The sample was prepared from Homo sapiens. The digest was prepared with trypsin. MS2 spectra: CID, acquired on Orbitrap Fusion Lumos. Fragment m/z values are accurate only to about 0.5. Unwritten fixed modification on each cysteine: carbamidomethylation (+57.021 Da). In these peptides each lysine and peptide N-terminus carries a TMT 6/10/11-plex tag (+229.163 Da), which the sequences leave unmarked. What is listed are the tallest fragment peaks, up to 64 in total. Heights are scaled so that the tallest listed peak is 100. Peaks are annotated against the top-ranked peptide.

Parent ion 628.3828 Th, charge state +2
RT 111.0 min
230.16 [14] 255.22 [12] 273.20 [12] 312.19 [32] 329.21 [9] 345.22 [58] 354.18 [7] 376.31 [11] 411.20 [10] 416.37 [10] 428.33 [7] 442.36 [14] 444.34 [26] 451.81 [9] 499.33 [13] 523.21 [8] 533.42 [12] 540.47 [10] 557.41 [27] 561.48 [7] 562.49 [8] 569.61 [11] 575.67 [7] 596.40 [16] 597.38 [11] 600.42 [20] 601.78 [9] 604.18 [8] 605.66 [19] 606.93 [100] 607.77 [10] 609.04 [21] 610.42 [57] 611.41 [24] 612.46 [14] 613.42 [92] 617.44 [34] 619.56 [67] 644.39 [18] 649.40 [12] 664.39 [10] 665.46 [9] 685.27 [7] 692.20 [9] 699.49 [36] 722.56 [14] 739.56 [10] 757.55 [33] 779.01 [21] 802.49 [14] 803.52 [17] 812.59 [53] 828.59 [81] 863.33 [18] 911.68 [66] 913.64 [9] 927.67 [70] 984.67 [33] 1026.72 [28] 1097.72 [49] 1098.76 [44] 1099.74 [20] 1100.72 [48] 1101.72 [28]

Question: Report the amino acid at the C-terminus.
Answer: R (arginine).

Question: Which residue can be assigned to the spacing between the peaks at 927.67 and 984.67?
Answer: Measured gap 57.00 versus residue mass 57.02: a match to glycine (G).

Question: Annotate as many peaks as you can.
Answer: y2-NH3 at 255.22, y3 at 329.21, b1 at 345.22, a2 at 416.37, y4 at 428.33, b2 at 444.34, y5 at 499.33, b3 at 557.41, y6 at 612.46, precursor-H2O++ at 619.56, b4 at 644.39, y7 at 699.49, b5-H2O at 739.56, b5 at 757.55, y8 at 812.59, b6 at 828.59, y9 at 911.68, b7 at 927.67, b8 at 984.67

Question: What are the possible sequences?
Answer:
#1 DVLSLAVGPR (prob. 99%)

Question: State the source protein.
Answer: Codanin-1 (CDAN1, Q8IWY9), residues 1033 to 1042.